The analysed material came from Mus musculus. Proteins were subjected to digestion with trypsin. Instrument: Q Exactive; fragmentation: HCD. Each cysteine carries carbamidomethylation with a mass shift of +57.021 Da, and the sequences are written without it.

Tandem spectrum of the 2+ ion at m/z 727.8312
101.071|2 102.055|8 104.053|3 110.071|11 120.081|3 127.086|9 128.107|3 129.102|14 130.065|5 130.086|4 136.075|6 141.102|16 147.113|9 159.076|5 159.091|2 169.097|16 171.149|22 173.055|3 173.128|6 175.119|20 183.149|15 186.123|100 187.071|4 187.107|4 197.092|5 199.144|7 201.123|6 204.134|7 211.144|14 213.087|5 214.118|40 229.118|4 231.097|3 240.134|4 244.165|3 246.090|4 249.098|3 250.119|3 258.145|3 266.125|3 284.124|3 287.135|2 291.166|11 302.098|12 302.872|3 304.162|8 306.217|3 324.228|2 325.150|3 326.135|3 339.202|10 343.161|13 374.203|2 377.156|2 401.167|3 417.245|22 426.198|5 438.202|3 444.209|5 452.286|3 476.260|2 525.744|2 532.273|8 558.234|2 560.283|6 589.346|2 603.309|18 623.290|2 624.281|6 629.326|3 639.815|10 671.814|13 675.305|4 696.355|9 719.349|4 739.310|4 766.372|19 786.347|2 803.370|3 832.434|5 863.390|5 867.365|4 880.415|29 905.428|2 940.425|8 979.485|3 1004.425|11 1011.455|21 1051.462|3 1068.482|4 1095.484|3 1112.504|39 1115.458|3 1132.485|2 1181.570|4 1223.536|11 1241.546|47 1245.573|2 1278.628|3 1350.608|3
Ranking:
  NVETMNYADIER (confidence 99%)
Modifications: none; Elemental formula: C60H95N17O23S; Precursor mass error: -2.0 ppm; From protein: Dihydrolipoyllysine-residue succinyltransferase component of 2-oxoglutarate dehydrogenase complex, mitochondrial (Dlst, Q9D2G2); Position in protein: 335-346; Measured neutral mass: 1453.648 Da
Matched peaks: y1 175.119, y2 304.162, y3 417.245, y4 532.273, y5 603.309, y6 766.372, y7 880.415, y8 1011.455, y9 1112.504, y10 1241.546, b2 214.118, b3 343.161, b4 444.209, y2-NH3 287.135, y7-NH3 863.390, y9-NH3 1095.484, y10-H2O 1223.536, b2-NH3 197.092, b3-H2O 325.150, b3-NH3 326.135, b4-H2O 426.198, a2 186.123, internal AD-CO 159.076, internal AD 187.071, internal VE-CO 201.123, internal ET-H2O 213.087, internal VE 229.118, internal ET 231.097, internal MN 246.090, imm. E 102.055, imm. M 104.053, imm. Y 136.075